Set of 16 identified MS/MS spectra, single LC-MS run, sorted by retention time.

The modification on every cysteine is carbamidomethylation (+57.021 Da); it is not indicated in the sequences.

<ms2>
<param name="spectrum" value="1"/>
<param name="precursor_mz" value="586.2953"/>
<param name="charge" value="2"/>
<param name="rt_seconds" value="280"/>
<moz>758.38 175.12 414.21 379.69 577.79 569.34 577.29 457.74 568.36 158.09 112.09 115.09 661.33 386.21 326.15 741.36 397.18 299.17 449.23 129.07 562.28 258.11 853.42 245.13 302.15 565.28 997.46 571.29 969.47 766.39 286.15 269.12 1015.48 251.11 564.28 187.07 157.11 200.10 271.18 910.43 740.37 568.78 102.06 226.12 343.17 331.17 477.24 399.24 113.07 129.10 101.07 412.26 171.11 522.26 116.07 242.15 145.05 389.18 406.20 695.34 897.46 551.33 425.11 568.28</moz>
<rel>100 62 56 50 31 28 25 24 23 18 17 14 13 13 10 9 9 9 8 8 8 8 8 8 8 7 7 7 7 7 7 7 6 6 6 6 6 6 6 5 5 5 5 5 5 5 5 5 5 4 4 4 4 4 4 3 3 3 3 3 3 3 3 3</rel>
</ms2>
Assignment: AGERPPSASGSR (99%)
Backbone bonds with an ion: 10 of 11
Annotated peaks: y1 = 175.12 | y4 = 406.20 | y5 = 477.24 | y6 = 564.28 | y7 = 661.33 | y7 2+ = 331.17 | y8 = 758.38 | y8 2+ = 379.69 | y9 2+ = 457.74 | y10 2+ = 522.26 | b2 = 129.07 | b3 = 258.11 | b4 = 414.21 | b7 = 695.34 | b8 = 766.39 | b9 = 853.42 | b10 = 910.43 | b11 = 997.46 | y1-H2O = 157.11 | y1-NH3 = 158.09 | y2-NH3 = 245.13 | y3-NH3 = 302.15 | y4-NH3 = 389.18 | y8-H2O = 740.37 | y8-NH3 = 741.36 | y9-NH3 = 897.46 | y9-NH3 2+ = 449.23 | b4-NH3 = 397.18 | a2 = 101.07 | a4 = 386.21 | a11 = 969.47 | parent-H2O 2+ = 577.29 | parent-NH3 2+ = 577.79 | GE internal = 187.07 | ER internal = 286.15 | GER internal = 343.17 | imm. E = 102.06 | imm. R-NH3 = 112.09

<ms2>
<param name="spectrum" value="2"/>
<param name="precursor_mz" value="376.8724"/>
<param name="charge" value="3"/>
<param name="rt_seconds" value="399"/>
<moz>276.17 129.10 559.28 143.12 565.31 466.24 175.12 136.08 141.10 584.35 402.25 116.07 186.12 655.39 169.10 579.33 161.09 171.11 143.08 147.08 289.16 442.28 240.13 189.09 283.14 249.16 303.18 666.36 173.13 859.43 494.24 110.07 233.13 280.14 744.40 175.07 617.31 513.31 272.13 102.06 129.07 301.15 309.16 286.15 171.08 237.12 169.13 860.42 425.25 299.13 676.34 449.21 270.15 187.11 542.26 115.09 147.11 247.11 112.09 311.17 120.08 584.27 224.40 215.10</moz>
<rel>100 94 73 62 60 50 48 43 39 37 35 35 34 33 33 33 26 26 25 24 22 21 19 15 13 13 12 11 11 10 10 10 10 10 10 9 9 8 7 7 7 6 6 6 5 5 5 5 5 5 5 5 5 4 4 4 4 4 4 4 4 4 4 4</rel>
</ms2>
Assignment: VAVDGKPADTR (99%)
Backbone bonds with an ion: 6 of 10
Annotated peaks: y1 = 175.12 | y2 = 276.17 | y5 = 559.28 | y5 2+ = 280.14 | y7 = 744.40 | y8 = 859.43 | b2 = 171.11 | a2 = 143.12 | DGK internal = 301.15 | imm. R-NH3 = 112.09

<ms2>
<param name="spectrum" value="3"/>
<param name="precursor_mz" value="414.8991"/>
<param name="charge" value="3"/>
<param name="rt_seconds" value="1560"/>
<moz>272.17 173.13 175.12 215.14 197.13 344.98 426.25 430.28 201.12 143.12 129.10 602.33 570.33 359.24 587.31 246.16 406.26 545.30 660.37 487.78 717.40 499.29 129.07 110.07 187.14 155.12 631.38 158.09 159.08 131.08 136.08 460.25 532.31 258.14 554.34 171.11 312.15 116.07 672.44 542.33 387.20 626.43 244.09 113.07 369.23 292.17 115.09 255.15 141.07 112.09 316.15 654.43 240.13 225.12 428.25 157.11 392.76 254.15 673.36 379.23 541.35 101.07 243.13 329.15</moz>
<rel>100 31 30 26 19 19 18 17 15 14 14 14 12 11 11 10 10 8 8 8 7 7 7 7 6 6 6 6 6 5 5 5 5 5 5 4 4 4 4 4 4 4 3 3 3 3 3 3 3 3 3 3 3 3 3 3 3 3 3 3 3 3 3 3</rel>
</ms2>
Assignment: KLDAAAAGDAIAR (99%)
Backbone bonds with an ion: 9 of 12
Annotated peaks: y1 = 175.12 | y2 = 246.16 | y3 = 359.24 | y4 = 430.28 | y5 = 545.30 | y6 = 602.33 | y7 = 673.36 | b4 = 428.25 | b5 = 499.29 | b6 = 570.33 | y1-H2O = 157.11 | y1-NH3 = 158.09 | a6 = 542.33 | AGD internal = 244.09 | DAAA internal = 329.15 | imm. R-NH3 = 112.09

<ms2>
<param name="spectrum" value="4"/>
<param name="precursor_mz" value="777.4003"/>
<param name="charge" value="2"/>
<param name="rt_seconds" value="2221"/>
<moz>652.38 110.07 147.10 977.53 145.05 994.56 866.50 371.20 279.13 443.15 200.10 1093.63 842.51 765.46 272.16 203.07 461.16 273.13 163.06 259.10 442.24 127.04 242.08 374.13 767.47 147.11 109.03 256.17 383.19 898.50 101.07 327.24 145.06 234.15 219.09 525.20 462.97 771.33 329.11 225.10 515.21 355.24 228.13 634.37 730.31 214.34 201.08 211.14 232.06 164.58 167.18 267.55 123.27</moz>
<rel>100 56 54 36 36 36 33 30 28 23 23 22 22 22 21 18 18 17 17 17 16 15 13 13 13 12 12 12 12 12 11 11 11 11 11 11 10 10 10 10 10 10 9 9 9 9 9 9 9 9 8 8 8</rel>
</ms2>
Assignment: DSGNSVQTLPLAHSK (99%)
Backbone bonds with an ion: 11 of 14
Annotated peaks: y1 = 147.11 | y2 = 234.15 | y3 = 371.20 | y4 = 442.24 | y6 = 652.38 | y7 = 765.46 | y8 = 866.50 | y9 = 994.56 | y10 = 1093.63 | b2 = 203.07 | b4 = 374.13 | b5 = 461.16 | y6-H2O = 634.37 | y9-NH3 = 977.53 | b3-H2O = 242.08 | b5-H2O = 443.15 | b8-H2O = 771.33 | SG internal = 145.06 | LP internal = 211.14 | HS internal = 225.10 | VQ internal = 228.13 | SGN internal = 259.10 | imm. Q = 101.07 | imm. H = 110.07

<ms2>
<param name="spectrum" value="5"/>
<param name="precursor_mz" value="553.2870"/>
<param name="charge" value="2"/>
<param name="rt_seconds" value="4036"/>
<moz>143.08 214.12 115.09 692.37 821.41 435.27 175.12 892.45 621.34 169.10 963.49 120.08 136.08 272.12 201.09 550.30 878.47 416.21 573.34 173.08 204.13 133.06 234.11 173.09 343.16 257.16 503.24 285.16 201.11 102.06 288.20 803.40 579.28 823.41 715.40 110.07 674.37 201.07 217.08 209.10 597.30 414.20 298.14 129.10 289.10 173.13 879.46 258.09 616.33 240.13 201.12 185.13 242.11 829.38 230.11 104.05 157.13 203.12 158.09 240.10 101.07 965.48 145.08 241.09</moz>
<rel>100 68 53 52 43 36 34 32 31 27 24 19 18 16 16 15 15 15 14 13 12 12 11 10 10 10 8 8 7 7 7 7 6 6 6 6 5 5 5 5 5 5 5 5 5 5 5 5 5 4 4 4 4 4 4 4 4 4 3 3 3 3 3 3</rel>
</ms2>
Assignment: AAAAEAADFLR (99%)
Backbone bonds with an ion: 9 of 10
Annotated peaks: y1 = 175.12 | y2 = 288.20 | y3 = 435.27 | y4 = 550.30 | y5 = 621.34 | y6 = 692.37 | y7 = 821.41 | y8 = 892.45 | y9 = 963.49 | b2 = 143.08 | b3 = 214.12 | b4 = 285.16 | b5 = 414.20 | y1-NH3 = 158.09 | y7-H2O = 803.40 | a2 = 115.09 | a4 = 257.16 | AE-CO internal = 173.09 | AE internal = 201.09 | AAE internal = 272.12 | AAAE internal = 343.16 | imm. E = 102.06 | imm. F = 120.08

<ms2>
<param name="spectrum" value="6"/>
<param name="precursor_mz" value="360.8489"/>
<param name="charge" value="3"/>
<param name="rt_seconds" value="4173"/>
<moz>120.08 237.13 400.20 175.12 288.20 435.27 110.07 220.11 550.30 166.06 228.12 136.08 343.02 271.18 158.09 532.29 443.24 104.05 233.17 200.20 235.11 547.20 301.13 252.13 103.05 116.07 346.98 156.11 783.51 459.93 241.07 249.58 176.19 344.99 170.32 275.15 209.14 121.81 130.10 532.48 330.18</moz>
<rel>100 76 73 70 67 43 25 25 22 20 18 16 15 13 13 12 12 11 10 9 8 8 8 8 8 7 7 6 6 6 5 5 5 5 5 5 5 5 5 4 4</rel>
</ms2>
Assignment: VHYMDFIR (99%)
Backbone bonds with an ion: 6 of 7
Annotated peaks: y1 = 175.12 | y2 = 288.20 | y3 = 435.27 | y4 = 550.30 | b2 = 237.13 | b3 = 400.20 | y1-NH3 = 158.09 | y2-NH3 = 271.18 | y4-H2O = 532.29 | a2 = 209.14 | HY internal = 301.13 | imm. M = 104.05 | imm. H = 110.07 | imm. F = 120.08 | imm. Y = 136.08

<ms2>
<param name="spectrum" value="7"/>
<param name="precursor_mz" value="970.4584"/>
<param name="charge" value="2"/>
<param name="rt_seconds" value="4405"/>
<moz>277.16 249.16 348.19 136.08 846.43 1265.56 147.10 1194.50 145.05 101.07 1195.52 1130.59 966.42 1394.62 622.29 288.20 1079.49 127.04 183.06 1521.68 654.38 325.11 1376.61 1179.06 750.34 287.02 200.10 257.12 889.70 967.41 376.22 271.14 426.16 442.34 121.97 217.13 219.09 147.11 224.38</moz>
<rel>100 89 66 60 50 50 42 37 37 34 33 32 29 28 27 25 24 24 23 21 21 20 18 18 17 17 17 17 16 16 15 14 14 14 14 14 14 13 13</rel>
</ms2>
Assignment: YLAAQQADLSEQMDGTAK (99%)
Backbone bonds with an ion: 10 of 17
Annotated peaks: y1 = 147.11 | y4 = 376.22 | y6 = 622.29 | y7 = 750.34 | y9 = 966.42 | y10 = 1079.49 | y12 = 1265.56 | y14 = 1521.68 | b2 = 277.16 | b3 = 348.19 | y13-NH3 = 1376.61 | a2 = 249.16 | AQ internal = 200.10 | QQ internal = 257.12 | AAQ internal = 271.14 | imm. Q = 101.07 | imm. Y = 136.08

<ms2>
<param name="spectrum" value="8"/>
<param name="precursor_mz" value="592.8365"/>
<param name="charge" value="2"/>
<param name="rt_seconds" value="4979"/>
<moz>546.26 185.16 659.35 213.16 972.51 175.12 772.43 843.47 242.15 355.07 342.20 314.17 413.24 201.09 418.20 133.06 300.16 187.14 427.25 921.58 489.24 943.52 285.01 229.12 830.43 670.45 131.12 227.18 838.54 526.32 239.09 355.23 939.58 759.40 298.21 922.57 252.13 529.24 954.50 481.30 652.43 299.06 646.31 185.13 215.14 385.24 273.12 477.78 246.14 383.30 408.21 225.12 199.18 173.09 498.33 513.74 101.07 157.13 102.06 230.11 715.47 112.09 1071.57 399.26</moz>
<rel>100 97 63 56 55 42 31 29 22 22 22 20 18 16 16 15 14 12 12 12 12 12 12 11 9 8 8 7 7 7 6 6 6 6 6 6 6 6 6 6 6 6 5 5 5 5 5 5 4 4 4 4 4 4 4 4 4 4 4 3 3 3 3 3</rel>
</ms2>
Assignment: LVEALLGAGADR (99%)
Backbone bonds with an ion: 9 of 11
Annotated peaks: y1 = 175.12 | y4 = 418.20 | y5 = 489.24 | y6 = 546.26 | y7 = 659.35 | y8 = 772.43 | y9 = 843.47 | y10 = 972.51 | y11 = 1071.57 | b2 = 213.16 | b3 = 342.20 | b4 = 413.24 | b5 = 526.32 | y2-NH3 = 273.12 | y6-NH3 = 529.24 | y10-H2O = 954.50 | a2 = 185.16 | a4 = 385.24 | a5 = 498.33 | AL-CO internal = 157.13 | EA-CO internal = 173.09 | AL internal = 185.13 | LL-CO internal = 199.18 | EA internal = 201.09 | LL internal = 227.18 | VE internal = 229.12 | LGA internal = 242.15 | ALL internal = 298.21 | VEA internal = 300.16 | EAL internal = 314.17 | ALLG internal = 355.23 | EALL internal = 427.25 | imm. E = 102.06 | imm. R-NH3 = 112.09

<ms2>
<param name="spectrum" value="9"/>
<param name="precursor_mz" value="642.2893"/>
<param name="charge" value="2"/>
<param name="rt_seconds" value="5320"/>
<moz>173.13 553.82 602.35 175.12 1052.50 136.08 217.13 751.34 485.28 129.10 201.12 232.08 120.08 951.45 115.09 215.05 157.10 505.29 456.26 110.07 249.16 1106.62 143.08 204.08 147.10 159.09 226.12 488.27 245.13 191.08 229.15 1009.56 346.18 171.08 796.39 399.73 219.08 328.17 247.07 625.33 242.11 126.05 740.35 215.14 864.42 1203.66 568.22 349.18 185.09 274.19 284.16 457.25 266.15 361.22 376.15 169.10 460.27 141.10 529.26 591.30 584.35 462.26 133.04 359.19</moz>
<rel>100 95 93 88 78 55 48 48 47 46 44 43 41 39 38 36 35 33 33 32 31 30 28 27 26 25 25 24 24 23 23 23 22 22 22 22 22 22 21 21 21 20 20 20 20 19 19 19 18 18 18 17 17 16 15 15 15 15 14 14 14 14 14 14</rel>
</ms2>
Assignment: ACTSICMWVR (99%)
Backbone bonds with an ion: 8 of 9
Annotated peaks: y1 = 175.12 | y2 = 274.19 | y3 = 460.27 | y4 = 591.30 | y5 = 751.34 | y6 = 864.42 | y7 = 951.45 | y8 = 1052.50 | b2 = 232.08 | a2 = 204.08 | imm. C(cam) = 133.04 | imm. W = 159.09

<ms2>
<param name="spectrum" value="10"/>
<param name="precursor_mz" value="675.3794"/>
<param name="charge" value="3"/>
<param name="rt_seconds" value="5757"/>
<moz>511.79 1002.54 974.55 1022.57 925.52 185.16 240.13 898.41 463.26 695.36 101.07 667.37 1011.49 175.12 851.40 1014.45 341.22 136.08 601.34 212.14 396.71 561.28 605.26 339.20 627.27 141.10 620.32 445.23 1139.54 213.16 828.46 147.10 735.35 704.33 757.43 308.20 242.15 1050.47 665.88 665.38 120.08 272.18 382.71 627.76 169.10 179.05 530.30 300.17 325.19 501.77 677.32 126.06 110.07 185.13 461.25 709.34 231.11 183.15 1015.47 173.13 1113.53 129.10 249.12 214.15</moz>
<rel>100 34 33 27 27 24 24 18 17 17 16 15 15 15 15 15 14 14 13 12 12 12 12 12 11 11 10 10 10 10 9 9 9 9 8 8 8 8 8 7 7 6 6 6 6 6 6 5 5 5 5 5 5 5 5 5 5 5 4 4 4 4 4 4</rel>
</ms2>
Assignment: GRPGGGGGVPPLPPAGVAGGLQR (90%)
Backbone bonds with an ion: 10 of 22
Annotated peaks: y1 = 175.12 | y5 = 530.30 | y6 = 601.34 | y8 = 757.43 | y9 = 828.46 | y10 = 925.52 | y10 2+ = 463.26 | y11 = 1022.57 | y11 2+ = 511.79 | y14 2+ = 665.38 | b9 = 695.36 | b10 2+ = 396.71 | b11 2+ = 445.23 | b12 = 1002.54 | b12 2+ = 501.77 | a9 = 667.37 | a12 = 974.55 | PPL internal = 308.20 | PAGV internal = 325.19 | imm. Q = 101.07 | y14 2+ isotope = 665.88
Apparently also in the isolation window: VIQLYDTMNVR, 2+, precursor 676.36. Ions: b2 = 213.16 | b3 = 341.22 | y5 = 620.32 | y6 = 735.35 | y7 = 898.41 | y8 = 1011.49

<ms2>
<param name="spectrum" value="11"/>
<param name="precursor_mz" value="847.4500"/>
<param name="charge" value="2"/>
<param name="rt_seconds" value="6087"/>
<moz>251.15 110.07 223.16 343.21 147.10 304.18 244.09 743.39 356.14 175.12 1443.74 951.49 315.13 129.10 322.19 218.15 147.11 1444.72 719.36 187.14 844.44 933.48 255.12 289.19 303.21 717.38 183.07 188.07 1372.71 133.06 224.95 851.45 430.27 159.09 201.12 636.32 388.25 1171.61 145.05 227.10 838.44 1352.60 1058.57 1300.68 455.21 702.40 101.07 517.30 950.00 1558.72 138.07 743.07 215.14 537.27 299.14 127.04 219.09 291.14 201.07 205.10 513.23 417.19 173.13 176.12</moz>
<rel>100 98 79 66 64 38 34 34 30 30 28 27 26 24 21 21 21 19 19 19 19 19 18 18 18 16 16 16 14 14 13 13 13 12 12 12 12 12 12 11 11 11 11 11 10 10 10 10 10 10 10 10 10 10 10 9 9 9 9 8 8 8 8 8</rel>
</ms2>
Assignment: HLAWQTLTPEEVAAK (99%)
Backbone bonds with an ion: 10 of 14
Annotated peaks: y1 = 147.11 | y2 = 218.15 | y3 = 289.19 | y4 = 388.25 | y5 = 517.30 | y7 = 743.39 | y8 = 844.44 | y10 = 1058.57 | y12 = 1372.71 | y13 = 1443.74 | b2 = 251.15 | b3 = 322.19 | b5 = 636.32 | b8 = 951.49 | y1-H2O = 129.10 | y2-NH3 = 201.12 | b3-H2O = 304.18 | b6-H2O = 719.36 | a2 = 223.16 | parent-H2O 2+ = 838.44 | TL-CO internal = 187.14 | TL internal = 215.14 | PE internal = 227.10 | PEE internal = 356.14 | imm. Q = 101.07 | imm. H = 110.07 | imm. W = 159.09

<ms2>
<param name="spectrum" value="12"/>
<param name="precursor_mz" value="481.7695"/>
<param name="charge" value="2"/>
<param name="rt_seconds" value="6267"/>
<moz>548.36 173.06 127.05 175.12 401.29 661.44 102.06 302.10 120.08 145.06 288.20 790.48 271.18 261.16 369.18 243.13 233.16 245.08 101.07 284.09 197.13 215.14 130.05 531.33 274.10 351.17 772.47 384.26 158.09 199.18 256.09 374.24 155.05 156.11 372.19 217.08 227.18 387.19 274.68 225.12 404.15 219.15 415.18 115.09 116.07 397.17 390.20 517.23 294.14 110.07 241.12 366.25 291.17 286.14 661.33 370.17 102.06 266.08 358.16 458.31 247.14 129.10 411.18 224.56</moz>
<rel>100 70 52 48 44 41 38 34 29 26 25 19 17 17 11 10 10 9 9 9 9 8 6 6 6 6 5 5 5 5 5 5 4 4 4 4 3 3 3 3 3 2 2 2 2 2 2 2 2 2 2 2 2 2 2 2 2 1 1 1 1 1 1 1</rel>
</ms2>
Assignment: GDELFLIR (99%)
Backbone bonds with an ion: 6 of 7
Annotated peaks: y1 = 175.12 | y2 = 288.20 | y3 = 401.29 | y4 = 548.36 | y4 2+ = 274.68 | y5 = 661.44 | y6 = 790.48 | b2 = 173.06 | b3 = 302.10 | b4 = 415.18 | y1-NH3 = 158.09 | y2-NH3 = 271.18 | y3-NH3 = 384.26 | y4-NH3 = 531.33 | y6-H2O = 772.47 | b2-H2O = 155.05 | b3-H2O = 284.09 | b4-H2O = 397.17 | a2 = 145.06 | a3 = 274.10 | a4 = 387.19 | LI-CO internal = 199.18 | EL-CO internal = 215.14 | DE-CO internal = 217.08 | EL-H2O internal = 225.12 | LI internal = 227.18 | LF-CO internal = 233.16 | EL internal = 243.13 | DE internal = 245.08 | LF internal = 261.16 | DEL internal = 358.16 | ELF-H2O internal = 372.19 | LFL internal = 374.24 | ELF internal = 390.20 | imm. E = 102.06 | imm. F = 120.08

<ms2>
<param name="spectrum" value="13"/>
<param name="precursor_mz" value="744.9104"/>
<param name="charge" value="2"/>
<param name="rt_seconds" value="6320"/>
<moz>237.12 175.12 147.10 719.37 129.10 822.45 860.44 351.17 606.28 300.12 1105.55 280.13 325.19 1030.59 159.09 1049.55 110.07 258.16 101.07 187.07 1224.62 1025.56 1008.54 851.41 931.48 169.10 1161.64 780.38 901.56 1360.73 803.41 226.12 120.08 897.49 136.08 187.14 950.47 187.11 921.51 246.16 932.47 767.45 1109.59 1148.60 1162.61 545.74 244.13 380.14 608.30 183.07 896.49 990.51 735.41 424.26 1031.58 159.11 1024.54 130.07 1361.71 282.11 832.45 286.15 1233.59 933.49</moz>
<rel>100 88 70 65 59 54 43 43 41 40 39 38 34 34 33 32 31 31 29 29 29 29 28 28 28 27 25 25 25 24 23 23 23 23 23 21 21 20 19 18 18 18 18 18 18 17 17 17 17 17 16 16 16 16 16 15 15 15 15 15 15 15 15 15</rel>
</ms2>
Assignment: KAQMESLLTALQR (90%)
Backbone bonds with an ion: 5 of 12
Annotated peaks: y1 = 175.12 | y8 = 901.56 | y9 = 1030.59 | y10 = 1161.64 | y12 = 1360.73 | y2-NH3 = 286.15 | imm. Q = 101.07

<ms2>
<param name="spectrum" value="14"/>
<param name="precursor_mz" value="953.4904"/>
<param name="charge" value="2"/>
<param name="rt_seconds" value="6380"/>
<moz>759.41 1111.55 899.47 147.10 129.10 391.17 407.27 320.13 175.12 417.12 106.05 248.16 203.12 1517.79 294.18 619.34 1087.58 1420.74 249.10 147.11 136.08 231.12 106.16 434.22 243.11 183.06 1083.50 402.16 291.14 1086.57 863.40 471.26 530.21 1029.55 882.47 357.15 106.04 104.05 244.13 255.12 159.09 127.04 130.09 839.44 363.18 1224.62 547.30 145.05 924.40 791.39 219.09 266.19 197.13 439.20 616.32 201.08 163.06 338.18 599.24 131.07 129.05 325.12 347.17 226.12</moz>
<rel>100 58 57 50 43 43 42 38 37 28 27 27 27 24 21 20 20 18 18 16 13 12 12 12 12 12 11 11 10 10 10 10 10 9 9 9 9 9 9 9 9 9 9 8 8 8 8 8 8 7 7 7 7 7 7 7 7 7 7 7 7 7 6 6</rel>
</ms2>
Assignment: KINDYWGPSQGLLADTK (90%)
Backbone bonds with an ion: 8 of 16
Annotated peaks: y1 = 147.11 | y2 = 248.16 | y3 = 363.18 | y4 = 434.22 | y5 = 547.30 | y10 = 1029.55 | y11 = 1086.57 | b4 = 471.26 | y1-H2O = 129.10 | y1-NH3 = 130.09 | b5-H2O = 616.32 | imm. Y = 136.08 | imm. W = 159.09

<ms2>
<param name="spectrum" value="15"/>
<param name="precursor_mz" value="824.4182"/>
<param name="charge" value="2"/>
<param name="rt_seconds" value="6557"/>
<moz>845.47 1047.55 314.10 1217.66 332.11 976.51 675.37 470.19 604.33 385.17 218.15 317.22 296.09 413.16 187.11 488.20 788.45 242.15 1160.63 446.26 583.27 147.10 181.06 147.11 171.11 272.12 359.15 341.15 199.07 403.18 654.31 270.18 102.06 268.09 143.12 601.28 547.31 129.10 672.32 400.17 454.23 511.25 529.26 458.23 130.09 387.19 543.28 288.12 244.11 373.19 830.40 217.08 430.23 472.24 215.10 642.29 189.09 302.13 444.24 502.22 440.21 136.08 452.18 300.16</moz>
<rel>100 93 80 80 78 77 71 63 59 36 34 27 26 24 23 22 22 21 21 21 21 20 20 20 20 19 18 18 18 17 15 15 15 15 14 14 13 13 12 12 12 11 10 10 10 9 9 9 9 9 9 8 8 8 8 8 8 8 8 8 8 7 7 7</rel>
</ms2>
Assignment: ESDVGLAMGIAGTEVAK (99%)
Backbone bonds with an ion: 15 of 16
Annotated peaks: y1 = 147.11 | y2 = 218.15 | y3 = 317.22 | y4 = 446.26 | y5 = 547.31 | y6 = 604.33 | y7 = 675.37 | y8 = 788.45 | y9 = 845.47 | y10 = 976.51 | y11 = 1047.55 | y12 = 1160.63 | y13 = 1217.66 | b2 = 217.08 | b3 = 332.11 | b5 = 488.20 | b6 = 601.28 | b7 = 672.32 | y1-H2O = 129.10 | y1-NH3 = 130.09 | b2-H2O = 199.07 | b3-H2O = 314.10 | b4-H2O = 413.16 | b5-H2O = 470.19 | b6-H2O = 583.27 | b7-H2O = 654.31 | a1 = 102.06 | a2 = 189.09 | GL-CO internal = 143.12 | GL internal = 171.11 | DV-CO internal = 187.11 | DV internal = 215.10 | GLA internal = 242.15 | VGL internal = 270.18 | DVG internal = 272.12 | GTE internal = 288.12 | EVA internal = 300.16 | SDV internal = 302.13 | SDVG internal = 359.15 | GLAM internal = 373.19 | GTEV internal = 387.19

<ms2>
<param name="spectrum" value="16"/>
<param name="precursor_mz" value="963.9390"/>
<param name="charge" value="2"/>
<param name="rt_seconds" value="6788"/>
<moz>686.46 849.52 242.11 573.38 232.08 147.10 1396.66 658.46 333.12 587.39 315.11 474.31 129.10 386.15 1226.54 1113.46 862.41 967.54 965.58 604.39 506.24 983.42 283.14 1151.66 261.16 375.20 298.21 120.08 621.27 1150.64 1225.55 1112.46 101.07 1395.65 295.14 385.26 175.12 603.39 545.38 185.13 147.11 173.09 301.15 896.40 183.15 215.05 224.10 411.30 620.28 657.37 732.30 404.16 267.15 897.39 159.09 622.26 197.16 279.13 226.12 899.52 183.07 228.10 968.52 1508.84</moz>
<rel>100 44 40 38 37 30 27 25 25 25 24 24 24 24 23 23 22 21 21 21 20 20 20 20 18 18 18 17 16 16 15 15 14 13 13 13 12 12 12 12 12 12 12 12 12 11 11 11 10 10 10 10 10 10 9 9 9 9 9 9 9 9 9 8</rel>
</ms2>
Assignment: ACTAQGLLESFQDMNNK (99%)
Backbone bonds with an ion: 13 of 16
Annotated peaks: y1 = 147.11 | y2 = 261.16 | y3 = 375.20 | y4 = 506.24 | y5 = 621.27 | y7 = 896.40 | y8 = 983.42 | y9 = 1112.46 | y10 = 1225.55 | y12 = 1395.65 | b2 = 232.08 | b3 = 333.12 | b4 = 404.16 | y1-H2O = 129.10 | y6-NH3 = 732.30 | b3-H2O = 315.11 | b4-H2O = 386.15 | TAQ-H2O internal = 283.14 | TAQ internal = 301.15 | imm. Q = 101.07 | imm. F = 120.08

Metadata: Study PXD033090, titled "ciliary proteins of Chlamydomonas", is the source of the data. Source organism: Chlamydomonas reinhardtii. The sample: strain: 21gr (CC-1690, mt+); genotype: wild type; material: cilia. Protein digestion was performed with trypsin. Fragmentation: HCD; instrument: Q Exactive HF.